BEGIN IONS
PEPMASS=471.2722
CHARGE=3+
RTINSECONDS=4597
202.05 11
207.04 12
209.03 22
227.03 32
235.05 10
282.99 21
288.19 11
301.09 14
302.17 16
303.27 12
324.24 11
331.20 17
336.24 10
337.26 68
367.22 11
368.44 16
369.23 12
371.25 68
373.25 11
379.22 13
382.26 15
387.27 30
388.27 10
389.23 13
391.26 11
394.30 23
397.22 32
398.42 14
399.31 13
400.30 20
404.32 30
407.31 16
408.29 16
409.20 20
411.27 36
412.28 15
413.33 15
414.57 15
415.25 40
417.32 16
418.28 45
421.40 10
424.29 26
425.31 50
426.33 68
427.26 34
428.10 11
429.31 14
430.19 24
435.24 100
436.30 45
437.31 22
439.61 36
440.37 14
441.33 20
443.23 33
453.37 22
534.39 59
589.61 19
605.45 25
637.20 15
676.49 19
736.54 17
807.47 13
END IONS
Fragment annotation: 288.19 is y2 +LR, 387.27 is y3 +V, 534.39 is y4 +F, 605.45 is y5 +A, 676.49 is y6 +A, 589.61 is y11²⁺, 235.05 is b2 +SF, 382.26 is b3 +F, 453.37 is b4 +A, 736.54 is b7 +ALV, 807.47 is b8 +A, 404.32 is b8²⁺, 439.61 is b9²⁺ +A, 435.24 is b4-H2O
Proposed peptides: {"SFFAALVAAFVLR": "99%"}
Calculated mass: 1410.8024 Da
Share of listed intensity explained: 26%
Protein's organism: Mus musculus
Order not fixed by the main ion series: S1-F2, A5-V7, L12-R13

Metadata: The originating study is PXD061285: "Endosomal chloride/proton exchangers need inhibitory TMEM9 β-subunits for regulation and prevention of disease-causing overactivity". Sample origin: Mus musculus. The peptides result from digestion with trypsin. Precursors were fragmented using CID; instrument: LTQ Orbitrap Elite. Low-resolution MS/MS; allow 0.5 m/z on fragment masses.